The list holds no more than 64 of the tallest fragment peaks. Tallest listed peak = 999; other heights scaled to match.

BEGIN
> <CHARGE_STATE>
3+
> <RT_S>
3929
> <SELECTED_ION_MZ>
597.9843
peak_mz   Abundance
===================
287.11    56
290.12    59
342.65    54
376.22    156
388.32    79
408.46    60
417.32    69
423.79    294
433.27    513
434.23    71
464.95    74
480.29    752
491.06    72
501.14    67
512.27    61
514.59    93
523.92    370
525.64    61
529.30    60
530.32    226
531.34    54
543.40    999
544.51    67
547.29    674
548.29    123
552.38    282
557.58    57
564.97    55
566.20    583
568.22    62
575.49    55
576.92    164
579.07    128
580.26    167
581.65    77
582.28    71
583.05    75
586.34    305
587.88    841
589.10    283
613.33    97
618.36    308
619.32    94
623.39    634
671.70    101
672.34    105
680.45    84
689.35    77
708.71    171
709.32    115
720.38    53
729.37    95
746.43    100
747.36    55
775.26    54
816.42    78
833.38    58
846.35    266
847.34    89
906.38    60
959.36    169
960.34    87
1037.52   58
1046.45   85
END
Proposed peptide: [+229.1629]-AENC[+57.0215]AALSGAANGK[+229.1629] (99%)
Calculated mass: 1790.9351 Da
Mass error: -2.2 ppm
Matched intensity: 70%
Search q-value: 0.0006
From protein: Tetranectin (Clec3b, P43025)
Precursor neutral mass: 1790.931 Da
Stretches of unproven order: A1-A5
Annotated peaks:
m/z 376.22: y1
m/z 417.32: y7 2+
m/z 423.79: b6 2+
m/z 433.27: y2
m/z 434.23: y2 M+1
m/z 480.29: b7 2+
m/z 523.92: b8 2+
m/z 529.30: y3-H2O
m/z 530.32: y3-NH3
m/z 531.34: y3-NH3 M+1
m/z 543.40: b9-H2O 2+
m/z 547.29: y3
m/z 548.29: y3 M+1
m/z 552.38: b9 2+
m/z 587.88: b10 2+
m/z 618.36: y4
m/z 619.32: y4 M+1
m/z 623.39: b11 2+
m/z 672.34: y5-NH3
m/z 680.45: b12 2+
m/z 689.35: y5
m/z 708.71: b13 2+
m/z 729.37: y6-NH3
m/z 746.43: y6
m/z 775.26: b5
m/z 816.42: y7-NH3
m/z 833.38: y7
m/z 846.35: b6
m/z 847.34: b6 M+1
m/z 959.36: b7
m/z 960.34: b7 M+1
m/z 1046.45: b8

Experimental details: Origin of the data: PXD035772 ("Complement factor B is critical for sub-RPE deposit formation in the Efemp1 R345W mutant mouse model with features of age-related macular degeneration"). Species: Mus musculus. Proteolytic enzyme: trypsin. Tandem mass spectra were obtained on Orbitrap Fusion Lumos by means of CID fragmentation. MS2 resolution: low (0.5 m/z tolerance).